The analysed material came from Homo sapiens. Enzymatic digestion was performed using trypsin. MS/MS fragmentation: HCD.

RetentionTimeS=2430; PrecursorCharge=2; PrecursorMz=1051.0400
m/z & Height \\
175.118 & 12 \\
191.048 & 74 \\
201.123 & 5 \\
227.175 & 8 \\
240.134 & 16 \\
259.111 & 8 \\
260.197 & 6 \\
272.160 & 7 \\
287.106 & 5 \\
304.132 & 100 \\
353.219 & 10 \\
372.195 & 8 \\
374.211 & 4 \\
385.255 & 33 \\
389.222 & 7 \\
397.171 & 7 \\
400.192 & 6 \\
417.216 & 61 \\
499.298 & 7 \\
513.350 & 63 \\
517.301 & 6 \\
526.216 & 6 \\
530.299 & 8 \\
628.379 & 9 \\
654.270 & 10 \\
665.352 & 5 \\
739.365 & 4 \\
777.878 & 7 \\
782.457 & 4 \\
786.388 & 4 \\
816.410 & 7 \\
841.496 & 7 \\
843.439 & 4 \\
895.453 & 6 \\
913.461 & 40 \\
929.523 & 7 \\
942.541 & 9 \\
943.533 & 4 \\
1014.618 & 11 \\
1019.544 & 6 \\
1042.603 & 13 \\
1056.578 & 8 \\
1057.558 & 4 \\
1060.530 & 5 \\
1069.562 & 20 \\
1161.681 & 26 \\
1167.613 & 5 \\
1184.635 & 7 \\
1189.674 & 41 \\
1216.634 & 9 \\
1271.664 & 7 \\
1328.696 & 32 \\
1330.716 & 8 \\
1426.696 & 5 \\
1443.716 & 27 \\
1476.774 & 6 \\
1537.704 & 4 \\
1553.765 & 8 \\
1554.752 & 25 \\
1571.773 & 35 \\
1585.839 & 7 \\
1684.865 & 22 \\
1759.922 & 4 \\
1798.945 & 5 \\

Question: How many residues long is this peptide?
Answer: The peptide is 18 residues long.

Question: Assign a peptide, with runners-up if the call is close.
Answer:
1. [Carbamyl]-M[Oxidation]ILIQDGSQNTNVDKPLR: 99%

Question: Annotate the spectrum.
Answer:
- y1+, 175.118
- y3+, 385.255
- y4+, 513.350
- y5+, 628.379
- y7+, 841.496
- y8+, 942.541
- y9+, 1056.578
- y10+, 1184.635
- y11+, 1271.664
- y12+, 1328.696
- y13+, 1443.716
- y14+, 1571.773
- y14++, 786.388
- y15+, 1684.865
- b1+, 191.048
- b2+, 304.132
- b3+, 417.216
- b4+, 530.299
- y10-NH3+, 1167.613
- y13-NH3+, 1426.696
- y14-H2O+, 1553.765
- y14-NH3+, 1554.752
- y14-NH3++, 777.878
- b2-CH4SO+, 240.134
- b3-CH4SO+, 353.219
- a3+, 389.222
- IL internal, 227.175

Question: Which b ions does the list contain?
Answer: b1, b2, b3 and b4.

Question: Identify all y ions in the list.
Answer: y1, y3, y4, y5, y7, y8, y9, y10, y11, y12, y13, y14 and y15.